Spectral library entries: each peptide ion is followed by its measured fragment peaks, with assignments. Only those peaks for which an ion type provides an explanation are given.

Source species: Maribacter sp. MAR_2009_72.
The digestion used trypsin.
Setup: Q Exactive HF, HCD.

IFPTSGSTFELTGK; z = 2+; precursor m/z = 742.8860
120.081;565 <Imm-F>
129.102;122 <y1-H2O>
130.086;40 <y1-NH3>
147.113;67 <y1>
171.113;566 <PT-CO internal>
181.097;128 <PT-H2O internal>
186.123;44 <y2-H2O>
199.108;478 <PT internal>
204.134;223 <y2>
217.136;53 <FP-CO internal>
233.165;962 <a2>
245.129;44 <FP internal>
261.160;326 <b2>
268.129;166 <PTS-H2O internal>
286.140;69 <PTS internal>
305.182;239 <y3>
418.266;159 <y4>
504.754;55 <y10-H2O++>
603.804;122 <y12-H2O++>
612.809;944 <y12++>
686.342;95 <y13++>
694.378;133 <y6>
733.882;58 <precursor-H2O++>
734.386;61 <precursor-H2O++ isotope>
795.427;115 <y7>
882.456;127 <y8>
939.478;325 <y9>
1008.502;91 <y10-H2O>
1026.510;999 <y10>
1109.552;65 <y11-H2O>
1127.557;563 <y11>
1206.605;65 <y12-H2O>
1224.610;550 <y12>
How sure: 99%

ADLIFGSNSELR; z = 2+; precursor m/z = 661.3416
120.081;59 <Imm-F>
159.076;12 <a2>
175.119;56 <y1>
187.071;54 <b2>
199.181;87 <LI-CO internal>
201.124;15 <DL-CO internal>
227.175;31 <LI internal>
229.118;20 <DL internal>
233.165;40 <IF-CO internal>
261.159;21 <IF internal>
272.160;73 <a3>
282.143;12 <b3-H2O>
288.203;81 <y2>
300.155;579 <b3>
342.201;14 <DLI internal>
385.245;60 <a4>
413.240;64 <b4>
455.225;10 <y8++>
504.273;24 <y4>
618.319;37 <y5>
705.350;88 <y6>
744.364;15 <y7-H2O>
745.349;27 <y7-NH3>
762.373;547 <y7>
891.429;35 <y8-H2O>
892.417;51 <y8-NH3>
909.442;999 <y8>
1022.527;142 <y9>
1135.611;12 <y10>
How sure: 99%

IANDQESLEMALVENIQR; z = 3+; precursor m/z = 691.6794
157.134;91 <a2>
173.129;92 <SL-CO internal>
175.119;227 <y1>
183.113;56 <SL-H2O internal>
185.128;109 <b2>
185.165;114 <LV-CO internal>
186.088;55 <AN internal>
201.123;160 <SL internal>
213.160;61 <LV internal>
215.139;140 <LE-CO internal>
228.135;56 <NI internal>
229.117;89 <VE internal>
243.135;56 <LE internal>
244.093;68 <DQ internal>
286.150;95 <y2-NH3>
303.178;132 <y2>
414.198;46 <b4>
416.261;75 <y3>
513.281;48 <y4-NH3>
530.305;429 <y4>
641.337;89 <y5-H2O>
654.268;48 <b6-NH3>
659.347;999 <y5>
671.299;85 <b6>
758.418;987 <y6>
853.405;101 <b8-H2O>
871.507;504 <y7>
942.537;279 <y8>
982.455;75 <b9-H2O>
983.438;87 <b9-NH3>
1000.455;387 <b9>
1073.575;180 <y9>
1131.500;123 <b10>
1202.547;145 <b11>
How sure: 99%